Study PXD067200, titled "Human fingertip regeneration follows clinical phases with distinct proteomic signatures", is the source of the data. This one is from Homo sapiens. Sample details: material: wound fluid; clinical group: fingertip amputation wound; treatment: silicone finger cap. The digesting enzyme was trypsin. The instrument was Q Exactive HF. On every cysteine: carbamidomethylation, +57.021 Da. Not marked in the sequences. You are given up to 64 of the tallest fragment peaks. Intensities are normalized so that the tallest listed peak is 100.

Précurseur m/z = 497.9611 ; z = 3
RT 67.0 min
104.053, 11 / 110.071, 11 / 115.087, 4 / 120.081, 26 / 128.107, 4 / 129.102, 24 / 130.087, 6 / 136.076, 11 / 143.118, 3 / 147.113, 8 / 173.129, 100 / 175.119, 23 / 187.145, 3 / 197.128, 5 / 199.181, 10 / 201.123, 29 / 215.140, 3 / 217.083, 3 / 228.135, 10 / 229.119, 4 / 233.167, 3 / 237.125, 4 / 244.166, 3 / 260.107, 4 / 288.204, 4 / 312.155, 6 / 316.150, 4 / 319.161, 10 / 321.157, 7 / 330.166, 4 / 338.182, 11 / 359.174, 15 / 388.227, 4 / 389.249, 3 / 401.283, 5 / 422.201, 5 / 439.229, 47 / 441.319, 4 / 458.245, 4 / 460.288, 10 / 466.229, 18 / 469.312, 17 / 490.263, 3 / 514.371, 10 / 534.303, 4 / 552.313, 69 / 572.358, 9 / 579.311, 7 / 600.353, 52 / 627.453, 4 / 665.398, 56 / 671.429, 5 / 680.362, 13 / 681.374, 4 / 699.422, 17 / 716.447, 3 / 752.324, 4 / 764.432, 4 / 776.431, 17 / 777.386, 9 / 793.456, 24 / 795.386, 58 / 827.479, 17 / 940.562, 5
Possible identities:
* KIVGAMVQIITYR	99%
Mods: none; Calculated mass: 1490.8643 Da; Error: -1.9 ppm; Matched intensity: 51%; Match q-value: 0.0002; Protein: Myeloperoxidase (MPO, P05164)
Ions assigned: y4 = 552.313, y5 = 665.398, b6 = 600.353, y3 = 439.229, y6 = 793.456, y1 = 175.119, b5 = 469.312, y6-17 = 776.431, b7 = 699.422, b8 = 827.479, int MVQ = 359.174, imm. Y = 136.076, imm. M = 104.053, y2 = 338.182, int VQ = 228.135, a6 = 572.358, y2-17 = 321.157, a7 = 671.429, int IT-18 = 197.128, y3-17 = 422.201, b9 = 940.562, y6-18(2+) = 388.227, int GAM = 260.107, a5 = 441.319, y4-18 = 534.303, int IT = 215.140, int IT-28 = 187.145